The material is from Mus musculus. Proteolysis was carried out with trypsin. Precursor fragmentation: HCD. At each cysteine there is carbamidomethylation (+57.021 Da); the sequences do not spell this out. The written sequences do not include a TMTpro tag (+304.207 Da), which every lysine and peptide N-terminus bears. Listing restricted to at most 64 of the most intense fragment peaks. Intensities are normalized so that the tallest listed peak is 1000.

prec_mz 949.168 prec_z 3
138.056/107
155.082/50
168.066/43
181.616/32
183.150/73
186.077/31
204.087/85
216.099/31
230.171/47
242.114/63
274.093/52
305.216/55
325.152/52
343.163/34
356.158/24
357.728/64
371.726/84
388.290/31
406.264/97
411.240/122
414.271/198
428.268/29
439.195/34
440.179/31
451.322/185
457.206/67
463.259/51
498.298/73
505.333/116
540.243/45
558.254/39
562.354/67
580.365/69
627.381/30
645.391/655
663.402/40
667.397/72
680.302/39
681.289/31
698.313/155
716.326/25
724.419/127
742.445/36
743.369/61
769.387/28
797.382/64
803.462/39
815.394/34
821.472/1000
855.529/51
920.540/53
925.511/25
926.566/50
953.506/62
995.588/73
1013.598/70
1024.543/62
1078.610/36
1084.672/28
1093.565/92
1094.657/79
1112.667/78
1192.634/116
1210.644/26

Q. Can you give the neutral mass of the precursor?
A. Result 2844.482 Da; calc: (m/z − 1.00728) × 3.

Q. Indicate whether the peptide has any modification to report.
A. Yes (phosphorylation on T4).

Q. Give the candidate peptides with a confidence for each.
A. TVGT[Phospho]PIASVPGSTNTGTVPGSEK (99%)

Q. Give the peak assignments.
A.
m/z 155.082: int PG
m/z 216.099: int TN
m/z 242.114: int PGS
m/z 305.216: intact tag
m/z 343.163: int PGST
m/z 406.264: b(1)
m/z 411.240: y(5)++
m/z 451.322: y(1)
m/z 457.206: int PGSTN
m/z 505.333: b(2)
m/z 558.254: int PGSTNT
m/z 562.354: b(3)
m/z 580.365: y(2)
m/z 645.391: b(4)-H3PO4
m/z 667.397: y(3)
m/z 724.419: y(4)
m/z 742.445: b(5)-H3PO4
m/z 743.369: b(4)
m/z 803.462: y(5)-H2O
m/z 821.472: y(5)
m/z 855.529: b(6)-H3PO4
m/z 920.540: y(6)
m/z 925.511: a(6)
m/z 926.566: b(7)-H3PO4
m/z 953.506: b(6)
m/z 1013.598: b(8)-H3PO4
m/z 1024.543: b(7)
m/z 1078.610: y(8)
m/z 1093.565: b(8)-H2O
m/z 1112.667: b(9)-H3PO4
m/z 1192.634: b(9)-H2O
m/z 1210.644: b(9)

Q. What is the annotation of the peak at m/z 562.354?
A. The ion at m/z 562.354 is b(3), corresponding to the first 3 residues (TVG), charge 1+.

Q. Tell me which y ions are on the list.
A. y1, y2, y3, y4, y5, y6 and y8.

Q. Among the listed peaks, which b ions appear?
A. b1, b2, b3, b4, b6, b7 and b9.

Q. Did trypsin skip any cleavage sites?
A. It has none.